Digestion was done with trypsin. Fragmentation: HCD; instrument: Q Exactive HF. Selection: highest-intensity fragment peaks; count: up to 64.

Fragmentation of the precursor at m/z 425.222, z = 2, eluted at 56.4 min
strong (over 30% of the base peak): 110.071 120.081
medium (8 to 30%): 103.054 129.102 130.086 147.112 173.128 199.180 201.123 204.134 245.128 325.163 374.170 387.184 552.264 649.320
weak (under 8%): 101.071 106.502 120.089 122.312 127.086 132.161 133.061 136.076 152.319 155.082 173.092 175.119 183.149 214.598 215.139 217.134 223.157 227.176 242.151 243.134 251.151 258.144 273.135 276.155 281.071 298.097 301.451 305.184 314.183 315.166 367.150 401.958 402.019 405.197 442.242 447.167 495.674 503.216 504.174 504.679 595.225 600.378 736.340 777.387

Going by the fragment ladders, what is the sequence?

Precursor: m/z 425.222; charge: 2+; neutral mass: 848.429 Da.

y fragments, read from the C-terminus, starting with one water and one proton (19.018):
y1 147.112: +128.094 = K
y2 276.155: +129.043 = E
y3 405.197: +129.042 = E
y4 552.264: +147.067 = F
y5 649.320: +97.056 = P
MH+ exceeds the last y ion by 200.12, corresponding to a gap that fits L/I + S, or T + V (order open)

Combined: <gap 200.12>PFEEK. These steps give only the mass of each gap.

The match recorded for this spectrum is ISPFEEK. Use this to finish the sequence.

Gap 200.12 -> IS (200.116)
Total: 848.428 Da calculated, 848.429 Da from the precursor.

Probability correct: 0.99
Fragment annotation:
mz,ion
120.081,immonium F
129.102,y1-18
649.320,y5
552.264,y4
147.112,y1
173.128,a2
130.086,y1-17
201.123,b2
325.163,y5^2
245.128,internal PF
374.170,internal PFE
387.184,y3-18
258.144,y2-18
217.134,internal PF-28
276.155,y2
503.216,internal PFEE
405.197,y3